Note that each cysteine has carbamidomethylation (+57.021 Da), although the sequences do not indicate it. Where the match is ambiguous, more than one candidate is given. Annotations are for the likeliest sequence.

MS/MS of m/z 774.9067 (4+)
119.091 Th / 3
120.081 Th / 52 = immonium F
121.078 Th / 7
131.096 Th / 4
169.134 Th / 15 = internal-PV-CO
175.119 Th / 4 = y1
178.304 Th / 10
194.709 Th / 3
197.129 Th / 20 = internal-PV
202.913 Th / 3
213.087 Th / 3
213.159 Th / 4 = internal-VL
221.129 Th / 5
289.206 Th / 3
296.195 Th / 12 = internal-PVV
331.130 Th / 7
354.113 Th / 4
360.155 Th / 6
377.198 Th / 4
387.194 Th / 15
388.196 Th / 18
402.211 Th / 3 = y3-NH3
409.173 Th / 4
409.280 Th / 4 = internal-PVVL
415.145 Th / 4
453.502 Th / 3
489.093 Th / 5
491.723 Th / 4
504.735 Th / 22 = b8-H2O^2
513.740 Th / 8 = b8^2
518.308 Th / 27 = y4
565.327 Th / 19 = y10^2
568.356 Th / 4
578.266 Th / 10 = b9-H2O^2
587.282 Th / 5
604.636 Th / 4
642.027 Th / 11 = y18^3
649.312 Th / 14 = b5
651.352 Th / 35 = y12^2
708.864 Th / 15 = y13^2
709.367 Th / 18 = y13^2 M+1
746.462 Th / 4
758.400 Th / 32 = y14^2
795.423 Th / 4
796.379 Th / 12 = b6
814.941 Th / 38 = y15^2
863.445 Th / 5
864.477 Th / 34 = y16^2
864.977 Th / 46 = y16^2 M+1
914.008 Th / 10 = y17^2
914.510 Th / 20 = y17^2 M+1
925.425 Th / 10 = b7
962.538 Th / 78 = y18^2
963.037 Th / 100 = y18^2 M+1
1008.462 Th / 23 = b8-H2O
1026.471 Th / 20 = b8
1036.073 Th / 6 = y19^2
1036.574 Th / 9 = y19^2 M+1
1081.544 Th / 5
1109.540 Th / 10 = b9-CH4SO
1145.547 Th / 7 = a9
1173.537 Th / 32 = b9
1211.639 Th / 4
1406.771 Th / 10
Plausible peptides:
* RM[+15.9949]PTFFETFPVVLVDGDGIVRADVPFR (confident, 99%)
Modifications: oxidation on M2 | Elemental formula: C143H218N36O39S | Precursor mass error: +2.4 ppm | Measured neutral mass: 3095.598 Da

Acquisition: Source organism: Arabidopsis thaliana. Sample details: material: aerial parts; treatment: wind 4 m/s for 5 min; genotype: MKK2-TurboID transgenic. Spectra were acquired on Orbitrap Fusion Lumos.